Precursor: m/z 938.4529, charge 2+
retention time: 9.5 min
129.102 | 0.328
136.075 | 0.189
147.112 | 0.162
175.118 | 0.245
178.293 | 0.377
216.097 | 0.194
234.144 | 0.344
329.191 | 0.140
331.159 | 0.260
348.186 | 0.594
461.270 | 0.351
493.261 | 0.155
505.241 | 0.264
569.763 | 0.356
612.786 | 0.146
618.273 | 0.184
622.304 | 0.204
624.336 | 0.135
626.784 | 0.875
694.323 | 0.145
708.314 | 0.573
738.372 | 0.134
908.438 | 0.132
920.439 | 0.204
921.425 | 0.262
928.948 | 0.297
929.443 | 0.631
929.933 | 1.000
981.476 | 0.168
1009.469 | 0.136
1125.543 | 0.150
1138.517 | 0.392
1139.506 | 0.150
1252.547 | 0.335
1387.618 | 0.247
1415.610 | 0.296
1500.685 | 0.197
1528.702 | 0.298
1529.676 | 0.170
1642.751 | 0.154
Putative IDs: {"RAHQESTQAENYLNSK": "99%"}
Modified residues: none | Elemental formula: C77H122N26O29 | Calculated mass: 1874.8871 Da | Precursor error: +2.2 ppm | Intensity explained: 80% | Cleavages seen: 9 of 15 | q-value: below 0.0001 | Organism: Mus musculus | Neutral mass: 1874.891 Da
Annotated peaks:
129.10: y1-H2O+
136.08: imm(Y)
147.11: y1+
234.14: y2+
331.16: y3-NH3+
348.19: y3+
461.27: y4+
493.26: b4+
505.24: b9++
569.76: b10++
618.27: b11-NH3++
622.30: b5+
624.34: y5+
626.78: b11++
708.31: b12++
738.37: y6+
920.44: b8-H2O+
921.43: b8-NH3+
929.44: p-H2O++
929.93: p-NH3++
981.48: a9+
1009.47: b9+
1138.52: b10+
1252.55: b11+
1387.62: a12+
1415.61: b12+
1528.70: b13+
1642.75: b14+

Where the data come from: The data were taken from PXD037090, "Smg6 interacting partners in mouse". Source species: Mus musculus. Adult mouse testis lysate in nondenaturing buffer; IP with anti-SMG6, anti-SMG7 or rabbit IgG on Dynabeads Protein G; washed; nanoLC (C18, 30 min gradient) Orbitrap MS with HCD data-dependent acquisition. Conditions of this sample: material: chromatoid body from testis; genotype: Smg6 germ-cell conditional knockout (Ngn3-Cre); extract: DDX4 immunoprecipitation (chromatoid body isolation). Proteins were subjected to digestion with trypsin. Acquisition details: instrument LTQ Orbitrap Elite, fragmentation HCD.